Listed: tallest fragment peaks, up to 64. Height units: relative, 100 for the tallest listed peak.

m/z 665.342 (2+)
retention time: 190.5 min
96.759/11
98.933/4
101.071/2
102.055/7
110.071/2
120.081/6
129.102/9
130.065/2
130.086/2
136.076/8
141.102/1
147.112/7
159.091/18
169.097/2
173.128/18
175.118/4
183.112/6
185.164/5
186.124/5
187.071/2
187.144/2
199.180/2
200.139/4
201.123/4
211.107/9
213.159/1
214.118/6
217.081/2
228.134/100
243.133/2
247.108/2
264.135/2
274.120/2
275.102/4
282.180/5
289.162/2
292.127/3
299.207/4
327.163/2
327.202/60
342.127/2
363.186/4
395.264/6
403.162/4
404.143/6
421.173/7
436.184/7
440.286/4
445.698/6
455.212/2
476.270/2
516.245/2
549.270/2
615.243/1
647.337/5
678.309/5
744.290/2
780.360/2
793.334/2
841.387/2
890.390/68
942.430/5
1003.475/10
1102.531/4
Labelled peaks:
147.112: y1
436.184: y3
549.270: y4
678.309: y5
793.334: y6
890.390: y7
445.698: y7^2+
1003.475: y8
1102.531: y9
228.134: b2
327.202: b3
440.286: b4
129.102: y1-18
130.086: y1-17
211.107: b2-17
200.139: a2
299.207: a3
185.164: internal VI-28
186.124: internal NV-28
213.159: internal VI
214.118: internal NV
243.133: internal EL
274.120: internal LC(cam)
342.127: internal PDE
403.162: internal ELC(cam)
455.212: internal IPDE
615.243: internal PDELC(cam)
744.290: internal PDELC(cam)E
102.055: immonium E
Call: LNVIPDELC(cam)EK (prob. 0.99)
PTMs: carbamidomethylation on C9
Formula: C57H96N14O20S
Theoretical neutral mass: 1328.6646 Da
Matched intensity: 69%
Bonds covered: 8 of 10
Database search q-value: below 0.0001
From protein: Class II aldolase/adducin N-terminal domain-containing protein (TRIADDRAFT_64226, B3S6Q8)
Location: 239-249
Measured neutral mass: 1328.669 Da
Residues the ladder does not order: L1-N2, C9-E10

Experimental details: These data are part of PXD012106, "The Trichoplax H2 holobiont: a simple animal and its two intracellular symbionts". This sample is of Trichoplax sp. H2 origin. Conditions of this sample: material: whole animals. The enzyme used for digestion was trypsin. Fragment spectra were generated by HCD and measured on Q Exactive.